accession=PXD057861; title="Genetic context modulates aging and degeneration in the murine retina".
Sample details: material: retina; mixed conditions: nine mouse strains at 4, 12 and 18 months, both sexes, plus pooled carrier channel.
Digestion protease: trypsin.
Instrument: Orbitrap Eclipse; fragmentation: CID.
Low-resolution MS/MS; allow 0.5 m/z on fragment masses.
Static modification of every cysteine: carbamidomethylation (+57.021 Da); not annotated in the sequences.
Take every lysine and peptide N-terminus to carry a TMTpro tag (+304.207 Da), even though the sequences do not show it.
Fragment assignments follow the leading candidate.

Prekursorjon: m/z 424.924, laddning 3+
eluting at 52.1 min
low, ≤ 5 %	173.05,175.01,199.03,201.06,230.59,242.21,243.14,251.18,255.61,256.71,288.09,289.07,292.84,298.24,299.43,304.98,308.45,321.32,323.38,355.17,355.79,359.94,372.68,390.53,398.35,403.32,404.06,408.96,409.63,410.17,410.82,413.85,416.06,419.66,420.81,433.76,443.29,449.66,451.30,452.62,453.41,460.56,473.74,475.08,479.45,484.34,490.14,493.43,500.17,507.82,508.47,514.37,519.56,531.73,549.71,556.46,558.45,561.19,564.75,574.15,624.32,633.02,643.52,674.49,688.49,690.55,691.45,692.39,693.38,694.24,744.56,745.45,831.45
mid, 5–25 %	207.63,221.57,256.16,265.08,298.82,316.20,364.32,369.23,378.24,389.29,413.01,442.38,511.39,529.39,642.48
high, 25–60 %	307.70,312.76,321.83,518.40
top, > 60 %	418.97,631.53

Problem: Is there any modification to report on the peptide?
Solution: No modification to report.

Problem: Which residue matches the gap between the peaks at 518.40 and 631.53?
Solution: The spacing of 113.13 matches leucine or isoleucine (L/I), whose residue mass is 113.08.

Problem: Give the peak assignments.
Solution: 389.29 y3 | 518.40 y4 | 631.53 y5 | 316.20 y5(2+) | 744.56 y6 | 442.38 b1 | 221.57 b1(2+) | 529.39 b2 | 642.48 b3 | 321.83 b3(2+) | 378.24 b4(2+) | 511.39 b2-H2O | 418.97 precursor-H2O(3+) | 443.29 b1 M+1 | 519.56 y4 M+1 | 643.52 b3 M+1

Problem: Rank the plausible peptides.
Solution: HSIIETLR
Confidence in the match: secure, 99%

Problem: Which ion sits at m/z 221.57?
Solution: m/z 221.57 = b1(2+); the first residue (H), charge 2+.

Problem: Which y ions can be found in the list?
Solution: y3, y4, y5 and y6.